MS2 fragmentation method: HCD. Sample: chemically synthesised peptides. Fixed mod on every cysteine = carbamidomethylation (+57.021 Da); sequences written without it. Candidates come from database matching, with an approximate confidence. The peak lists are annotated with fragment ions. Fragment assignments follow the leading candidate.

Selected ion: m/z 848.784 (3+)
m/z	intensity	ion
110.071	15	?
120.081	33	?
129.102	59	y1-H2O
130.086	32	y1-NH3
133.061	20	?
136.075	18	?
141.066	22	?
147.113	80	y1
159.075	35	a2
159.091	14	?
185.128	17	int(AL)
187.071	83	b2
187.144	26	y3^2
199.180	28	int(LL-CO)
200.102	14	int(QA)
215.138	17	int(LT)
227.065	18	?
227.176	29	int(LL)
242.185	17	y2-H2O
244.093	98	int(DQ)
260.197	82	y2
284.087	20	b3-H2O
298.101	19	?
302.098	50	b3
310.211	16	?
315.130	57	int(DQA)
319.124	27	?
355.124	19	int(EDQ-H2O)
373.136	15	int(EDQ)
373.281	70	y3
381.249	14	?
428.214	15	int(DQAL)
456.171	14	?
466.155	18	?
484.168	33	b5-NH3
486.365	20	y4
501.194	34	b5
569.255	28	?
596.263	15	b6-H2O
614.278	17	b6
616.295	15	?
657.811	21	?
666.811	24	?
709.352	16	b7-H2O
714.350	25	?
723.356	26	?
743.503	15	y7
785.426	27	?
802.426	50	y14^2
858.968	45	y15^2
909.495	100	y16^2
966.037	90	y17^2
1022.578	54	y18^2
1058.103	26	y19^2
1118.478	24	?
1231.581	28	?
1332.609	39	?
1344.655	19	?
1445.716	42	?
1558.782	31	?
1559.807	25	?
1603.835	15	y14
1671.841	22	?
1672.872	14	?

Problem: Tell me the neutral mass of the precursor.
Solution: That works out to 2543.330 Da: (m/z − 1.00728) × 3.

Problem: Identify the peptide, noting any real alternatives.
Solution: GEDQALLTISNCVREDSGLILLK (prob. 99%)

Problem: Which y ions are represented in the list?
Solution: y1, y2, y3, y4, y7, y14, y15, y16, y17, y18 and y19.

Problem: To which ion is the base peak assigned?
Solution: Identity of m/z 909.495: y16^2 - the last 16 residues (TISNCVREDSGLILLK), charge 2+.